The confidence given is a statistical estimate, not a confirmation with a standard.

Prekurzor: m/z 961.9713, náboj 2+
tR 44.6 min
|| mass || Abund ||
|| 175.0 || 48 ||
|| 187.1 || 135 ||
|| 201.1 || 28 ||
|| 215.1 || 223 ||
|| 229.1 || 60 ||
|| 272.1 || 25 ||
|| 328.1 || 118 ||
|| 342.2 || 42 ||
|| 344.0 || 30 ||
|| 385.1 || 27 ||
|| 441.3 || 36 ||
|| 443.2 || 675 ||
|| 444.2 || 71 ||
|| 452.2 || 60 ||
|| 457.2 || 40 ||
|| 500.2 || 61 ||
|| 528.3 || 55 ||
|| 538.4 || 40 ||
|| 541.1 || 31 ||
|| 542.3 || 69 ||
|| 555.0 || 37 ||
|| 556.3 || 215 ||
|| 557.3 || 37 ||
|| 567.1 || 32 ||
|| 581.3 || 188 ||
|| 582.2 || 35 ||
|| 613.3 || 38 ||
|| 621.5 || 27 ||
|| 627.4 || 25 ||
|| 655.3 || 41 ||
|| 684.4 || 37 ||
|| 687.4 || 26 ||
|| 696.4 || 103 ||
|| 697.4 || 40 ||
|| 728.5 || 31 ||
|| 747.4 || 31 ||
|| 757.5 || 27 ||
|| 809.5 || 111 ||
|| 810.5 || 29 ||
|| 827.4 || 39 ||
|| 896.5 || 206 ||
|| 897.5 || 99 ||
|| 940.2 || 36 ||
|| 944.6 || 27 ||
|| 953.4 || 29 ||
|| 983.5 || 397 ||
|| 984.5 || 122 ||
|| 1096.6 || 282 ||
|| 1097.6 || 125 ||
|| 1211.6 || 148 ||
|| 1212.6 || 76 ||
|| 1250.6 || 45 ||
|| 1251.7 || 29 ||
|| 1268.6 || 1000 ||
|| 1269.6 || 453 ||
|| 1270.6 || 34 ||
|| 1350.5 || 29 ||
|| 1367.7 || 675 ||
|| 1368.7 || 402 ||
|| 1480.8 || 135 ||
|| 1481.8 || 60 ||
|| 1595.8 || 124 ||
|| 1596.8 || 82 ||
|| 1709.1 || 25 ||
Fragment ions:
- 175.0: y1
- 452.2: y3
- 581.3: y4
- 696.4: y5
- 809.5: y6
- 896.5: y7
- 983.5: y8
- 1096.6: y9
- 1211.6: y10
- 1268.6: y11
- 1367.7: y12
- 1480.8: y13
- 1595.8: y14
- 215.1: b2
- 328.1: b3
- 443.2: b4
- 556.3: b5
- 655.3: b6
- 827.4: b8
- 1250.6: y11-H2O
- 538.4: b5-H2O
- 187.1: a2
- 528.3: a5
- 627.4: a6
- 444.2: b4 M+1
- 557.3: b5 M+1
- 582.2: y4 M+1
- 697.4: y5 M+1
- 810.5: y6 M+1
- 897.5: y7 M+1
- 984.5: y8 M+1
- 1097.6: y9 M+1
- 1212.6: y10 M+1
- 1269.6: y11 M+1
- 1368.7: y12 M+1
- 1481.8: y13 M+1
- 1596.8: y14 M+1
Possible identities:
* DVLDIVGDLSSLDENYR (very strong, 99%)
Modifications: none; Monoisotopic mass: 1921.9269 Da; Error: +0.6 ppm; Backbone bonds with an ion: 14 of 16; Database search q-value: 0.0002; Stretches of unproven order: D1-V2, N15-Y16

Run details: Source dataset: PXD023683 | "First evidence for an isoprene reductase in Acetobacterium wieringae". Sample details: organism: enrichment culture (Acetobacterium wieringae and Comamonas sp.); material: cells; medium: H2/bicarbonate minimal medium; treatment: no isoprene; time: 10 days. Digestion protease: trypsin. Mass spectrometer: Orbitrap Fusion Lumos. Fragmentation method: HCD. Fragment tolerance: 0.5 m/z.